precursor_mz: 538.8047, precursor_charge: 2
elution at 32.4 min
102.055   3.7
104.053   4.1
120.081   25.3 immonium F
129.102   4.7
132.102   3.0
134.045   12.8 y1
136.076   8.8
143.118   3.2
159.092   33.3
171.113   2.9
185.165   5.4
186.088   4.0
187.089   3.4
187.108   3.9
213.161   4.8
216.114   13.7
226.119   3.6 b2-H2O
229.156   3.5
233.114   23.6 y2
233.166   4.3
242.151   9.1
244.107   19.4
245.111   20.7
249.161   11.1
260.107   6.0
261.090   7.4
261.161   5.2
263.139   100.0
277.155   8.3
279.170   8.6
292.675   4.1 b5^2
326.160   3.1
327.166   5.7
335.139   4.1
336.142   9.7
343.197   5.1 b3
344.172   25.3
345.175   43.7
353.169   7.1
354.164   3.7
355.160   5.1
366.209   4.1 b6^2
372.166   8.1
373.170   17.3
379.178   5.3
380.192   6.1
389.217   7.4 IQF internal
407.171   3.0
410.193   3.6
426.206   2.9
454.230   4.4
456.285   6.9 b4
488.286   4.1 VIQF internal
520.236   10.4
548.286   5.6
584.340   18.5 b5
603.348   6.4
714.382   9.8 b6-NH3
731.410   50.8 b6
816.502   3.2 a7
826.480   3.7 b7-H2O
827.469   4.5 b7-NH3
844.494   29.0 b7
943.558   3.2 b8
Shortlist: {"DKVIQFLVD": "very high, 99%"}
Mass error: +3.2 ppm; Bond coverage: 6 of 8; Cleavage: one end was not made by the enzyme

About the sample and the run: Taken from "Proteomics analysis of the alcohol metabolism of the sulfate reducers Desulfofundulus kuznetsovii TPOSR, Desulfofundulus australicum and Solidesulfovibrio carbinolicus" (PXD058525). Mid-exponential cells pelleted, sonicated, reduced (DTT), urea-denatured, acrylamide-alkylated, protein aggregation capture on magnetic beads, on-bead trypsin digestion, C8 cleanup; label-free nLC-MS/MS on Orbitrap Exploris 480. Proteins were proteolysed with trypsin. Spectra were acquired by HCD fragmentation; the instrument was Orbitrap Exploris 480.